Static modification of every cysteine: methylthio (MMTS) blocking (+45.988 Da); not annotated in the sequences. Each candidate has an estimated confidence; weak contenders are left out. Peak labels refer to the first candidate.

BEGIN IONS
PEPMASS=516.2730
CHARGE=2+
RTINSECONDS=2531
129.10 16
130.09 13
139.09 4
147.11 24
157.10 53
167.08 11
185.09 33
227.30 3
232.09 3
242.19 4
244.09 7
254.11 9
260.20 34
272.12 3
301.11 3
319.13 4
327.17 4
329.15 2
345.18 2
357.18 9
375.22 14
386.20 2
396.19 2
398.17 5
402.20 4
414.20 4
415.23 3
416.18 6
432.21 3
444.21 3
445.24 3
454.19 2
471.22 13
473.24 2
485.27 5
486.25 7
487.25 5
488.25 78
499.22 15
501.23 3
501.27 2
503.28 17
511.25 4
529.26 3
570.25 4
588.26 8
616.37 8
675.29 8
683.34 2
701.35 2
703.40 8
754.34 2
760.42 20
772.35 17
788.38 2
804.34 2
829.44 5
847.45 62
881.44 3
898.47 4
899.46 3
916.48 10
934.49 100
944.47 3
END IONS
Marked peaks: 147.11 (y1 +K), 260.20 (y2 +L), 375.22 (y3 +D), 503.28 (y4 +Q), 616.37 (y5 +I), 703.40 (y6 +S), 760.42 (y7 +G), 847.45 (y8 +S), 934.49 (y9 +S), 185.09 (b2 +PS), 272.12 (b3 +S), 329.15 (b4 +G), 416.18 (b5 +S), 529.26 (b6 +I), 772.35 (b8 +QD), 129.10 (y1-H2O), 130.09 (y1-NH3), 242.19 (y2-H2O), 485.27 (y4-H2O), 486.25 (y4-NH3), 829.44 (y8-H2O), 415.23 (y8-H2O²⁺), 916.48 (y9-H2O), 167.08 (b2-H2O), 254.11 (b3-H2O), 398.17 (b5-H2O), 511.25 (b6-H2O), 754.34 (b8-H2O), 157.10 (a2), 501.27 (a6), 232.09 (int. SSG), 244.09 (int. QD), 319.13 (int. SSGS), 345.18 (int. SGSI), 357.18 (int. IQD), 386.20 (int. GSIQ), 444.21 (int. SIQD)
ID: PSSGSIQDLK (99%)
Modified residues: none
Share of listed intensity explained: 74%
Bonds covered: 9 of 9
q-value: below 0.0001
Neutral mass: 1030.531 Da
Cleavage: one end was not made by the enzyme
Residues whose order the peaks leave open: none

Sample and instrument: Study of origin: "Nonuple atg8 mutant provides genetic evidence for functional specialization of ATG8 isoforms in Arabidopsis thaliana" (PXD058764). Taxonomy: Arabidopsis thaliana. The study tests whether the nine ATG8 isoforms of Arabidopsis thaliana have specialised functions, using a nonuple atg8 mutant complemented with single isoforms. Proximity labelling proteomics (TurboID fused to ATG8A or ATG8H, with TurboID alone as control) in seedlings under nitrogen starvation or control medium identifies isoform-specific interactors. Sample conditions: strain: Col-0; material: seedlings, 7-day-old; extract: streptavidin pull-down of biotinylated proteins, on-bead trypsin digest. Digest: trypsin. Fragmentation was carried out by HCD, with Orbitrap Exploris 480 as the instrument.